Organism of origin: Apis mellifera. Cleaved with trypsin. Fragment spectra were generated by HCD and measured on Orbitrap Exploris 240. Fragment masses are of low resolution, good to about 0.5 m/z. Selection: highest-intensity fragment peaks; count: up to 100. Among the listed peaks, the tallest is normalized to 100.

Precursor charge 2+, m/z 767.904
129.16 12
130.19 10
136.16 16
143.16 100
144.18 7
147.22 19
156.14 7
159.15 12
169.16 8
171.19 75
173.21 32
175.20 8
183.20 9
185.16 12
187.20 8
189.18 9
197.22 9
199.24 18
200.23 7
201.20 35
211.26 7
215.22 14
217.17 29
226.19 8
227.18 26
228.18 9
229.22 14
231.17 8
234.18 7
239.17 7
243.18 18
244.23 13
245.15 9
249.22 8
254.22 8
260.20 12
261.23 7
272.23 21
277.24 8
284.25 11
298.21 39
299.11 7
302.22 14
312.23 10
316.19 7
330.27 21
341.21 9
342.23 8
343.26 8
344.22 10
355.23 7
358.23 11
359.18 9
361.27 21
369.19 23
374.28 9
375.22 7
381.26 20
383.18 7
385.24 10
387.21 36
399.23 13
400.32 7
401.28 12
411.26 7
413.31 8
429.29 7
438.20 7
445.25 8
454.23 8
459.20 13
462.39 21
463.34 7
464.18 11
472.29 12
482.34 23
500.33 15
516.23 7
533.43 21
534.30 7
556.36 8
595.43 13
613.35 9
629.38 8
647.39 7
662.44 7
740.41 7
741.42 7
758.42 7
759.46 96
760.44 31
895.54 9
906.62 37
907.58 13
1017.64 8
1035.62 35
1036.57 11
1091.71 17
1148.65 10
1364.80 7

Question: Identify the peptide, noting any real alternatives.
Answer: AVTDIEFPEATTIK - 99%

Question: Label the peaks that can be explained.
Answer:
| m/z | ion |
|---|---|
| 129.16 | y1-18 |
| 143.16 | a2 |
| 147.22 | y1 |
| 171.19 | b2 |
| 254.22 | b3-18 |
| 260.20 | y2 |
| 272.23 | b3 |
| 343.26 | y3-18 |
| 361.27 | y3 |
| 369.19 | b4-18 |
| 387.21 | b4 |
| 462.39 | y4 |
| 463.34 | y4+i |
| 472.29 | a5 |
| 482.34 | b5-18 |
| 500.33 | b5 |
| 533.43 | y5 |
| 534.30 | y5+i |
| 629.38 | b6 |
| 662.44 | y6 |
| 741.42 | y7-18 |
| 758.42 | b7-18 |
| 759.46 | y7 |
| 760.44 | y7+i |
| 906.62 | y8 |
| 907.58 | y8+i |
| 1017.64 | y9-18 |
| 1035.62 | y9 |
| 1036.57 | y9+i |
| 1148.65 | y10 |
| 1364.80 | y12 |

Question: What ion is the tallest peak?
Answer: At m/z 143.16: a2, corresponding to the first 2 residues (AV), charge 1+, minus CO.

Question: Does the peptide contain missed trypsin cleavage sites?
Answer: None were missed.

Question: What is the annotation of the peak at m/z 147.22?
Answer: The ion observed at m/z 147.22 is y1. It represents the last residue (K), charge 1+.

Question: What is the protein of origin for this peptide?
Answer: 60S acidic ribosomal protein P0 (LOC550711, A0A7M7R7K5), residues 253 to 266.